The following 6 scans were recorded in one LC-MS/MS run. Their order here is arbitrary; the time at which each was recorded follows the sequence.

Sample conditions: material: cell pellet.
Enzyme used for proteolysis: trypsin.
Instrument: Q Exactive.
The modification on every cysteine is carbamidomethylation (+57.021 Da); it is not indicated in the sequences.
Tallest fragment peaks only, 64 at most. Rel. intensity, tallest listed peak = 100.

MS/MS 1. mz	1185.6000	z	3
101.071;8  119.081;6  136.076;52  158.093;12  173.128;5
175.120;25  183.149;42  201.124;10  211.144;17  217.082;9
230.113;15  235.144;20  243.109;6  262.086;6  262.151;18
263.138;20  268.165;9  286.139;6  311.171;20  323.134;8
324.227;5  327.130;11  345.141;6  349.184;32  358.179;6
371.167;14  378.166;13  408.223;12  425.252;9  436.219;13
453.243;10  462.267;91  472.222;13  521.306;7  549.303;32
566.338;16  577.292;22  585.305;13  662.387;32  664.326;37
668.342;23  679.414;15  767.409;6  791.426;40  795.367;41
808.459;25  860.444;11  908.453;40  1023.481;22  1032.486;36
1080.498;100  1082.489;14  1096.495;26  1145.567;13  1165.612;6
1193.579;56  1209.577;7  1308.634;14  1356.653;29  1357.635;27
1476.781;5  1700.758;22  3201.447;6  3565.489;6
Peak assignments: 175.12 y1; 262.15 y2; 349.18 y3; 462.27 y4; 577.29 y5; 664.33 y6; 795.37 y7; 908.45 y8; 1023.48 y9; 1080.50 y10; 1193.58 y11; 1356.65 y12; 1700.76 y15; 243.11 b3; 453.24 b5; 566.34 b6; 679.41 b7; 808.46 b8; 1165.61 b11; 323.13 b4-NH3; 436.22 b5-NH3; 549.30 b6-NH3; 662.39 b7-NH3; 791.43 b8-NH3; 1476.78 b14-NH3; 158.09 a2; 425.25 a5; 173.13 internal TV-CO; 183.15 internal PI-CO; 201.12 internal TV; 211.14 internal PI; 217.08 internal DT; 230.11 internal TQ; 235.14 internal VY-CO; 262.09 internal M[+15.9949]N; 263.14 internal VY; 268.17 internal GPI; 286.14 internal LGD; 324.23 internal PIL; 327.13 internal DTQ-H2O; 345.14 internal DTQ; 358.18 internal PIM[+15.9949]; 378.17 internal YVD; 472.22 internal PIM[+15.9949]N; 585.31 internal PIM[+15.9949]NL; 101.07 immonium Q; 136.08 immonium Y
Ranked matches:
1. NAGPILLEPIM[+15.9949]NLTVYVDTQYLGDIMSDLSSR: 99%
Elution time: 99.0 minutes

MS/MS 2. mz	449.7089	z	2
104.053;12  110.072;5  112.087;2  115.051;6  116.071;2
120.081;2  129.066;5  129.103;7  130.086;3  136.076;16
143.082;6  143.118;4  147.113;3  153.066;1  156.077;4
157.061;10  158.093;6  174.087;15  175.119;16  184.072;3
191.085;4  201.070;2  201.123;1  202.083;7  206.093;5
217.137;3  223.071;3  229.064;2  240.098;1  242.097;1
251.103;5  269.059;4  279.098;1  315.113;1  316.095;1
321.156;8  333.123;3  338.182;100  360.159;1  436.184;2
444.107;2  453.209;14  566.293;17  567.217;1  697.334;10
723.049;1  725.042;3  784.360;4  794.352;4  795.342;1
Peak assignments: 175.12 y1; 338.18 y2; 453.21 y3; 566.29 y4; 697.33 y5; 784.36 y6; 202.08 b2; 333.12 b3; 158.09 y1-NH3; 321.16 y2-NH3; 436.18 y3-NH3; 184.07 b2-H2O; 315.11 b3-H2O; 316.10 b3-NH3; 174.09 a2; 251.10 internal DY-CO; 279.10 internal DY; 360.16 internal MID; 104.05 immonium M; 112.09 immonium R-NH3; 136.08 immonium Y
Ranked matches:
1. NSMIDYR: 99%
Elution time: 33.2 minutes

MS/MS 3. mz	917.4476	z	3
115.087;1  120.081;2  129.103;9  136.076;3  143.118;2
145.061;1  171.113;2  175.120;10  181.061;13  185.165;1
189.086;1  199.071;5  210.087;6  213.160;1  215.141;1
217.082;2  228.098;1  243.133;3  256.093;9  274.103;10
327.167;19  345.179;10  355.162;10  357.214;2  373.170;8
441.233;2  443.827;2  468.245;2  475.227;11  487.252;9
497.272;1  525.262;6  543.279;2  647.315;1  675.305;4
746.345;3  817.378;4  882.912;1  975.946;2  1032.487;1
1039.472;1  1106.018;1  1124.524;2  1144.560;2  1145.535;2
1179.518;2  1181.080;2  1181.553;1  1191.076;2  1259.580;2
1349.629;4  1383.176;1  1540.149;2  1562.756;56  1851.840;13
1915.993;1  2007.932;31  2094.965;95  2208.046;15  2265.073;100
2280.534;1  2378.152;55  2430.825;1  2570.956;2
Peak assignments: 175.12 y1; 475.23 y4; 675.31 y6; 746.35 y7; 817.38 y8; 1144.56 y11; 1259.58 y12; 1562.76 y14; 882.91 y16^2; 1851.84 y17; 975.95 y18^2; 2007.93 y19; 2094.97 y20; 2208.05 y21; 2265.07 y22; 2378.15 y23; 217.08 b2; 274.10 b3; 373.17 b4; 543.28 b6; 1039.47 y20-NH3^2; 1124.52 y22-NH3^2; 1181.08 y23-NH3^2; 199.07 b2-H2O; 256.09 b3-H2O; 355.16 b4-H2O; 468.25 b5-H2O; 525.26 b6-H2O; 189.09 a2; 345.18 a4; 143.12 internal LG-CO; 145.06 internal SG; 171.11 internal LG; 185.17 internal VL-CO; 213.16 internal VL; 357.21 internal SGVL; 120.08 immonium F
Ranked matches:
1. ESGVLGISGVSSDFRDIDVAAAEGNER: 99%
Elution time: 63.4 minutes

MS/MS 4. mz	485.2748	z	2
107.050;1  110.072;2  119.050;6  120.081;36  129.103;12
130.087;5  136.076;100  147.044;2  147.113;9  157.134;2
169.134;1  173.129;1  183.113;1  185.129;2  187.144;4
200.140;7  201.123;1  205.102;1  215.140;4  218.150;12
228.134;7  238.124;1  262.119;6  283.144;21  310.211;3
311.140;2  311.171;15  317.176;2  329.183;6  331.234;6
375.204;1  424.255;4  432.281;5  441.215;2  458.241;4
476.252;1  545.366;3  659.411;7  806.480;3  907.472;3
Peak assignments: 147.11 y1; 218.15 y2; 331.23 y3; 432.28 y4; 545.37 y5; 659.41 y6; 806.48 y7; 311.14 b2; 129.10 y1-H2O; 130.09 y1-NH3; 200.14 y2-H2O; 201.12 y2-NH3; 283.14 a2; 157.13 internal IA-CO; 185.13 internal IA; 187.14 internal LT-CO; 215.14 internal LT; 228.13 internal NL; 262.12 internal FN; 311.17 internal NLT-H2O; 329.18 internal NLT; 375.20 internal FNL; 476.25 internal FNLT; 120.08 immonium F; 136.08 immonium Y
Ranked matches:
1. YFNLTIAK: 99%
Elution time: 50.0 minutes

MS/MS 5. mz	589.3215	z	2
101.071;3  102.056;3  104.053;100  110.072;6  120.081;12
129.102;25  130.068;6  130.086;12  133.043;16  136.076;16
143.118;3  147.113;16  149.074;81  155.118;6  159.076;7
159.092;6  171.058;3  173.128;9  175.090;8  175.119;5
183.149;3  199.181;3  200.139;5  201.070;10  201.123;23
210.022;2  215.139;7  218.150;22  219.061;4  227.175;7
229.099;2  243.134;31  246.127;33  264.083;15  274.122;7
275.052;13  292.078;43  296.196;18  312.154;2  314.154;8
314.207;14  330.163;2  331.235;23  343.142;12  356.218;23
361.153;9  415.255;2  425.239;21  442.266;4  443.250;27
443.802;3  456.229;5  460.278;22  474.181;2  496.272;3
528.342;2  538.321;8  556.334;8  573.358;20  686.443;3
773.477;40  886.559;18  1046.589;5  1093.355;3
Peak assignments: 147.11 y1; 218.15 y2; 331.24 y3; 460.28 y4; 573.36 y5; 686.44 y6; 773.48 y7; 886.56 y8; 1046.59 y9; 292.08 b2; 129.10 y1-H2O; 130.09 y1-NH3; 200.14 y2-H2O; 201.12 y2-NH3; 314.21 y3-NH3; 442.27 y4-H2O; 443.25 y4-NH3; 556.33 y5-NH3; 474.18 b4-H2O; 264.08 a2; 199.18 internal II-CO; 215.14 internal IE-CO; 227.18 internal II; 243.13 internal IE; 246.13 internal CL-CO; 274.12 internal CL; 343.14 internal CLS-H2O; 356.22 internal IIE; 361.15 internal CLS; 102.06 immonium E; 104.05 immonium M; 133.04 immonium C(cam)
Ranked matches:
1. MCLSIIELAK: 99%
Elution time: 61.8 minutes

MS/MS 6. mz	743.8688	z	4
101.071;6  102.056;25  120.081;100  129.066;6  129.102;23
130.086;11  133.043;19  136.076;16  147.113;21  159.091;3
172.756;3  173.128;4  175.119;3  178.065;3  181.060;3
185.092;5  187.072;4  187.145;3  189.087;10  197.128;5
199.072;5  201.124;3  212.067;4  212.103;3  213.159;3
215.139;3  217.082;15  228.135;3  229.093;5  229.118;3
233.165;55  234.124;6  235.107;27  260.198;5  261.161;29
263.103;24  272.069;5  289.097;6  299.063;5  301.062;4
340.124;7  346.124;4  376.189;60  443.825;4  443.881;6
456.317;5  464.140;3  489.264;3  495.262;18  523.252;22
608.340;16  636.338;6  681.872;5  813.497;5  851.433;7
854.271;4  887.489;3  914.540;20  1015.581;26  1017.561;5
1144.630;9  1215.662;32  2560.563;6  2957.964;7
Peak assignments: 147.11 y1; 260.20 y2; 456.32 y4; 813.50 y7; 914.54 y8; 1015.58 y9; 1144.63 y10; 1215.66 y11; 608.34 y11^2; 681.87 y12^2; 261.16 b2; 376.19 b3; 523.25 b4; 636.34 b5; 129.10 y1-H2O; 130.09 y1-NH3; 851.43 y15-NH3^2; 233.17 a2; 495.26 a4; 173.13 internal IS-CO; 189.09 internal TS; 197.13 internal PV; 199.07 internal SE-H2O; 201.12 internal IS; 213.16 internal VI; 217.08 internal SE; 229.09 internal NN; 229.12 internal ID; 235.11 internal DF-CO; 263.10 internal DF; 289.10 internal CQ; 346.12 internal SEE; 101.07 immonium Q; 102.06 immonium E; 120.08 immonium F; 133.04 immonium C(cam)
Ranked matches:
1. FIDFIISEECQNNFAETTSNRPVIK: 99%
Elution time: 63.2 minutes